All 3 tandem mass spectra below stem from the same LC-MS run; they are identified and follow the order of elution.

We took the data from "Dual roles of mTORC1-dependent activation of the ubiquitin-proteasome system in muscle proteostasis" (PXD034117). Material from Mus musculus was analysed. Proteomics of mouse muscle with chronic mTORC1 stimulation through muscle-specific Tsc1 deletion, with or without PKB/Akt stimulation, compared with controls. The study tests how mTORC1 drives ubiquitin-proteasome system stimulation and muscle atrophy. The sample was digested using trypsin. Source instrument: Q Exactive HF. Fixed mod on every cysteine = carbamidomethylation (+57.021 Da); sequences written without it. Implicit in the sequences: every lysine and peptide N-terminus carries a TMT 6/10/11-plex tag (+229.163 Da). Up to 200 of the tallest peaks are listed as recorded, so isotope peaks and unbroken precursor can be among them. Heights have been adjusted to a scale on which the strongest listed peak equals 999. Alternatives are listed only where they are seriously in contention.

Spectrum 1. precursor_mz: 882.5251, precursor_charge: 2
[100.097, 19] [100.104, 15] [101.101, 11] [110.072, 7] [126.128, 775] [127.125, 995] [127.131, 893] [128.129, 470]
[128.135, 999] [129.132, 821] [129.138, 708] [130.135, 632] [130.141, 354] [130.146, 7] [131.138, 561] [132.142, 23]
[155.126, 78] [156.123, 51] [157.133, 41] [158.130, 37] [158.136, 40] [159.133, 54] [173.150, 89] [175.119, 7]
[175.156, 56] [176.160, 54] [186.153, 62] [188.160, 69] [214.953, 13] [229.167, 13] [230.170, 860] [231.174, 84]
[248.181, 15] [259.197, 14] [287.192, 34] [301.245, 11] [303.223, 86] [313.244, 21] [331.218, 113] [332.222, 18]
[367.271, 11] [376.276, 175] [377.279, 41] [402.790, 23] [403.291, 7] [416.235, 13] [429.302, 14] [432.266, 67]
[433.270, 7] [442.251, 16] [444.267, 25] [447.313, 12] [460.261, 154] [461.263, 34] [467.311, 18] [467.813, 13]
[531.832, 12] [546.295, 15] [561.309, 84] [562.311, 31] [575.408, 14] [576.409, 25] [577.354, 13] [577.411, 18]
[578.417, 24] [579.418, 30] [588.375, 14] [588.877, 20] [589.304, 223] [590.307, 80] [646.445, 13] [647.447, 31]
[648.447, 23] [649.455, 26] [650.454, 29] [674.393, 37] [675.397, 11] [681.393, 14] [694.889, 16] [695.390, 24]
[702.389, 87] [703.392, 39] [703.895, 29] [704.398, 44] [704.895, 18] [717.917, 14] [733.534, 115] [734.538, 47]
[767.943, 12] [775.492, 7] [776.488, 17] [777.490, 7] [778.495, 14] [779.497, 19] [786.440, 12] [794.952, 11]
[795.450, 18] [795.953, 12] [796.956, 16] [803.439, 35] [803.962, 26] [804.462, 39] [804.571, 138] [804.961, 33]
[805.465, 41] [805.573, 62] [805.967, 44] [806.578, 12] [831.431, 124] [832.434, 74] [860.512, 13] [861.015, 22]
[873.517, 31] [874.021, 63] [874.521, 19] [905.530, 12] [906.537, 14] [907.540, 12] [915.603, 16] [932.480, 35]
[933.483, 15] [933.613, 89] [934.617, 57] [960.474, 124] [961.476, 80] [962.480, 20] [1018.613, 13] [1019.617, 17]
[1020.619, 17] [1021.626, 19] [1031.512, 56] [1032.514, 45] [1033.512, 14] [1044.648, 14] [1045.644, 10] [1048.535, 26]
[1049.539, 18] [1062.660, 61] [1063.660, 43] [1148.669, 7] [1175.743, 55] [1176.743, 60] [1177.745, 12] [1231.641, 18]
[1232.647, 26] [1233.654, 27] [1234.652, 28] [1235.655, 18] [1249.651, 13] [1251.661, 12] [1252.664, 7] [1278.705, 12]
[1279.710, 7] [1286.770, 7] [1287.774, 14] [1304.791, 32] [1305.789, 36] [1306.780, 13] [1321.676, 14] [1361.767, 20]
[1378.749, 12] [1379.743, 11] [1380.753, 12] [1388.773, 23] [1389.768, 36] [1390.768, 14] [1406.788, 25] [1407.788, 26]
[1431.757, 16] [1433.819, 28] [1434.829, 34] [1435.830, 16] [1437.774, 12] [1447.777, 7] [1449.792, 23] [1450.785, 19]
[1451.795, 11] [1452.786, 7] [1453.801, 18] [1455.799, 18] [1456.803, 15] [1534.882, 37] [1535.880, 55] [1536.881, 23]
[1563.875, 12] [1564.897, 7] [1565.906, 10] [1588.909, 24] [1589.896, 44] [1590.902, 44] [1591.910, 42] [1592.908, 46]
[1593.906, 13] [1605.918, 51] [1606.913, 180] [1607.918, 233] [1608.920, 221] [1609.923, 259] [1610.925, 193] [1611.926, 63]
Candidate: TEELEEAKK
P(correct): 99%
Molecular formula: C69[13C]12H137N14[15N]3O25 | Theoretical neutral mass: 1763.0285 Da | Share of listed intensity explained: 75% | Backbone bonds with an ion: 8 of 8 | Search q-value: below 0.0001 | Observed mass: 1763.036 Da
Assigned peaks:
376.276 → y1 +K
733.534 → y2 +K
804.571 → y3 +A
933.613 → y4 +E
467.311 → y4²⁺
1062.660 → y5 +E
531.832 → y5²⁺
1175.743 → y6 +L
588.375 → y6²⁺
1304.791 → y7 +E
1433.819 → y8 +E
331.218 → b1 +T
460.261 → b2 +E
589.304 → b3 +E
702.389 → b4 +L
831.431 → b5 +E
960.474 → b6 +E
1031.512 → b7 +A
1388.773 → b8 +K
694.889 → b8²⁺
915.603 → y4-H2O
1044.648 → y5-H2O
1286.770 → y7-H2O
442.251 → b2-H2O
303.223 → a1
432.266 → a2
561.309 → a3
674.393 → a4
803.439 → a5
932.480 → a6
873.517 → precursor-H2O²⁺
230.170 → tag ion
126.128 → tag reporter
127.125 → tag reporter
127.131 → tag reporter
128.129 → tag reporter
128.135 → tag reporter
129.132 → tag reporter
129.138 → tag reporter
130.135 → tag reporter
130.141 → tag reporter
130.146 → tag reporter
131.138 → tag reporter
132.142 → tag reporter 13C
231.174 → tag ion 13C
332.222 → b1 13C
377.279 → y1 13C
433.270 → a2 13C
461.263 → b2 13C
467.813 → y4²⁺ 13C
562.311 → a3 13C
590.307 → b3 13C
675.397 → a4 13C
695.390 → b8²⁺ 13C
703.392 → b4 13C
734.538 → y2 13C
805.573 → y3 13C
806.578 → y3 13C2
832.434 → b5 13C
874.021 → precursor-H2O²⁺ 13C
874.521 → precursor-H2O²⁺ 13C2
933.483 → a6 13C
934.617 → y4 13C
961.476 → b6 13C
962.480 → b6 13C2
1032.514 → b7 13C
1033.512 → b7 13C2
1045.644 → y5-H2O 13C
1063.660 → y5 13C
1176.743 → y6 13C
1177.745 → y6 13C2
1305.789 → y7 13C
1389.768 → b8 13C
1390.768 → b8 13C2
1434.829 → y8 13C
1435.830 → y8 13C2

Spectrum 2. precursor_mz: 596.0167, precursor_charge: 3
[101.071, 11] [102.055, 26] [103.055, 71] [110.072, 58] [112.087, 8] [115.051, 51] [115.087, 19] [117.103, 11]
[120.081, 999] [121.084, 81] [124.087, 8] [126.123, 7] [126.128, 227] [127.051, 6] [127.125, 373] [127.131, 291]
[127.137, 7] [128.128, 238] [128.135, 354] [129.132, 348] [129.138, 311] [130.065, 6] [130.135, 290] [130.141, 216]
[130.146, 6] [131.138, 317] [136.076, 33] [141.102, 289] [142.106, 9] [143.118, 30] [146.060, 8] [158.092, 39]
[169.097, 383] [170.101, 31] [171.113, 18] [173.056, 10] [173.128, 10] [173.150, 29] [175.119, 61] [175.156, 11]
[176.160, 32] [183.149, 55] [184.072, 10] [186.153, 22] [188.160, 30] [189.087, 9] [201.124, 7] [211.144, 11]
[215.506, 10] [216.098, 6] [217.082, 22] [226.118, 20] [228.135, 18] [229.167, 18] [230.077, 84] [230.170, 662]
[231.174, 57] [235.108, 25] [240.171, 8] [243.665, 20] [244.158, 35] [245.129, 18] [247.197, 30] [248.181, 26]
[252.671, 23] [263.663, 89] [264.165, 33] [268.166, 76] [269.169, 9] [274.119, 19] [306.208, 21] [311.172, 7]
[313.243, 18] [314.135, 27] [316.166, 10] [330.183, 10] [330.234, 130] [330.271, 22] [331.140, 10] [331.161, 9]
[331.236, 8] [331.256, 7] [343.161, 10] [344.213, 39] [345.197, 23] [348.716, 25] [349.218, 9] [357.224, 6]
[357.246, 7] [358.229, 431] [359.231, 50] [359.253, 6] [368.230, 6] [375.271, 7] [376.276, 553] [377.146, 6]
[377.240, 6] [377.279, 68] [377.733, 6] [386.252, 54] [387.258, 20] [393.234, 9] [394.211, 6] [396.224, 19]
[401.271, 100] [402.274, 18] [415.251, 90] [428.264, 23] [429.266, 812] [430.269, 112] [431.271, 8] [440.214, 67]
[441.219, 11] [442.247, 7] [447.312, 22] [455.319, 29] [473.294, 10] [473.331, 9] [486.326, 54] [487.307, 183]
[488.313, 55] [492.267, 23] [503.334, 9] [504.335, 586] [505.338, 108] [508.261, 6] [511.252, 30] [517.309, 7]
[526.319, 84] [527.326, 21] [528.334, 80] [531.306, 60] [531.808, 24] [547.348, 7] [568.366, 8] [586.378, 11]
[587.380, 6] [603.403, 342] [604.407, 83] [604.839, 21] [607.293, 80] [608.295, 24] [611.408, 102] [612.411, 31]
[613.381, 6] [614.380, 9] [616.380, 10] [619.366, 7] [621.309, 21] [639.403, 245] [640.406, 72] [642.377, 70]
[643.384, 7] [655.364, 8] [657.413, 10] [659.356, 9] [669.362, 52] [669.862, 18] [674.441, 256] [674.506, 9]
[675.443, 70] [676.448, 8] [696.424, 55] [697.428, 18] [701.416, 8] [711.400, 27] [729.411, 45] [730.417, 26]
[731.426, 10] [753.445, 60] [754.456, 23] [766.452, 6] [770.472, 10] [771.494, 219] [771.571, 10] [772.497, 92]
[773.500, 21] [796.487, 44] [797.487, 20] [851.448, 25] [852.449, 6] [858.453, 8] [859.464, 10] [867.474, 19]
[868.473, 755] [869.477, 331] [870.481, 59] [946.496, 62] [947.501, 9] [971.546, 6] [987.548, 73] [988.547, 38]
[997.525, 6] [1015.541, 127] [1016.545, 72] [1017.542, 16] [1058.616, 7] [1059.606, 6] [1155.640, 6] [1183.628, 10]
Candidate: QAPIGGDFPAVQK
P(correct): 99%
Molecular formula: C76[13C]8H134N18[15N]2O22 | Theoretical neutral mass: 1785.0191 Da | Share of listed intensity explained: 85% | Backbone bonds with an ion: 12 of 12 | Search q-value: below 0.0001 | Observed mass: 1785.028 Da
Assigned peaks:
376.276 → y1 +K
504.335 → y2 +Q
252.671 → y2²⁺
603.403 → y3 +V
674.441 → y4 +A
771.494 → y5 +P
386.252 → y5²⁺
358.229 → b1 +Q
429.266 → b2 +A
526.319 → b3 +P
639.403 → b4 +I
696.424 → b5 +G
753.445 → b6 +G
868.473 → b7 +D
1015.541 → b8 +F
1183.628 → b10 +PA
359.253 → y1-NH3
486.326 → y2-H2O
487.307 → y2-NH3
244.158 → y2-NH3²⁺
586.378 → y3-NH3
657.413 → y4-NH3
377.733 → y5-NH3²⁺
851.448 → b7-NH3
997.525 → b8-H2O
330.234 → a1
401.271 → a2
611.408 → a4
987.548 → a8
1155.640 → a10
115.051 → int. GG
141.102 → int. AP-CO
143.118 → int. IG-CO
169.097 → int. AP
171.113 → int. IG
173.056 → int. GD
183.149 → int. PI-CO
211.144 → int. PI
228.135 → int. VQ
230.077 → int. GGD
245.129 → int. FP
268.166 → int. PIG
316.166 → int. FPA
343.161 → int. IGGD
377.146 → int. GGDF
396.224 → int. PAVQ
440.214 → int. PIGGD
101.071 → immonium Q
120.081 → immonium F
230.170 → tag ion
126.123 → tag reporter
126.128 → tag reporter
127.125 → tag reporter
127.131 → tag reporter
127.137 → tag reporter
128.128 → tag reporter
128.135 → tag reporter
129.132 → tag reporter
129.138 → tag reporter
130.135 → tag reporter
130.141 → tag reporter
130.146 → tag reporter
131.138 → tag reporter
121.084 → immonium F 13C
142.106 → int. AP-CO 13C
170.101 → int. AP 13C
231.174 → tag ion 13C
269.169 → int. PIG 13C
359.231 → b1 13C
377.279 → y1 13C
402.274 → a2 13C
430.269 → b2 13C
431.271 → b2 13C2
441.219 → int. PIGGD 13C
488.313 → y2-NH3 13C
505.338 → y2 13C
527.326 → b3 13C
587.380 → y3-NH3 13C
604.407 → y3 13C
612.411 → a4 13C
640.406 → b4 13C
675.443 → y4 13C
676.448 → y4 13C2
697.428 → b5 13C
772.497 → y5 13C
773.500 → y5 13C2
852.449 → b7-NH3 13C
869.477 → b7 13C
870.481 → b7 13C2
988.547 → a8 13C
1016.545 → b8 13C
1017.542 → b8 13C2

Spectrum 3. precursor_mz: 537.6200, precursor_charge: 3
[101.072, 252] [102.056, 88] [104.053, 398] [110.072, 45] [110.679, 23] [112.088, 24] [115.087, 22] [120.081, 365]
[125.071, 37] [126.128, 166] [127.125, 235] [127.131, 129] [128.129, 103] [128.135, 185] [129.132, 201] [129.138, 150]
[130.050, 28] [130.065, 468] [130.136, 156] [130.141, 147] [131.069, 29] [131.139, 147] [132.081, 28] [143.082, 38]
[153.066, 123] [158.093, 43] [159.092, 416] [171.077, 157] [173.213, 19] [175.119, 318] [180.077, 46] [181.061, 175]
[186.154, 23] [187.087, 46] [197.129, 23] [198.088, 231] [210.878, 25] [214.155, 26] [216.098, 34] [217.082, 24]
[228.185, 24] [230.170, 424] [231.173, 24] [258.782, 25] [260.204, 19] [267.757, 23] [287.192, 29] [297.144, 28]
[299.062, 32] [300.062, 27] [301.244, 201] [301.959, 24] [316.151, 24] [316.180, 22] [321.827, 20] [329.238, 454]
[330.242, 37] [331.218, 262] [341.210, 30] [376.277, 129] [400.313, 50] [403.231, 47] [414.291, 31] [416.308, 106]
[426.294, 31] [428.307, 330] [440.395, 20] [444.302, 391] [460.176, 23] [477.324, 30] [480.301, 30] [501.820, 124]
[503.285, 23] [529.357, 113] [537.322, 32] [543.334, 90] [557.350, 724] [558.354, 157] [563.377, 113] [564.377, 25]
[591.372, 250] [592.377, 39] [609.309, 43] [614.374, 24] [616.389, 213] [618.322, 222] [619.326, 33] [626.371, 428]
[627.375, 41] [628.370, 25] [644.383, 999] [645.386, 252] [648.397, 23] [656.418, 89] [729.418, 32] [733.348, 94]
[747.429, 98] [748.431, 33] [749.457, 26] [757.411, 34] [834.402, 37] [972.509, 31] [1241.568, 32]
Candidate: TIFWTDSQLDR
P(correct): 99%
Molecular formula: C70[13C]4H112N17[15N]O22 | Theoretical neutral mass: 1609.8303 Da | Share of listed intensity explained: 41% | Backbone bonds with an ion: 8 of 10 | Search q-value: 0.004 | Observed mass: 1609.838 Da
Assigned peaks:
175.119 → y1 +R
403.231 → y3 +LD
618.322 → y5 +SQ
733.348 → y6 +D
834.402 → y7 +T
331.218 → b1 +T
444.302 → b2 +I
591.372 → b3 +F
158.093 → y1-NH3
426.294 → b2-H2O
416.308 → a2
563.377 → a3
101.072 → immonium Q
112.088 → immonium R-NH3
120.081 → immonium F
159.092 → immonium W
230.170 → tag ion
126.128 → tag reporter
127.125 → tag reporter
127.131 → tag reporter
128.129 → tag reporter
128.135 → tag reporter
129.132 → tag reporter
129.138 → tag reporter
130.136 → tag reporter
130.141 → tag reporter
131.139 → tag reporter
231.173 → tag ion 13C
564.377 → a3 13C
592.377 → b3 13C
619.326 → y5 13C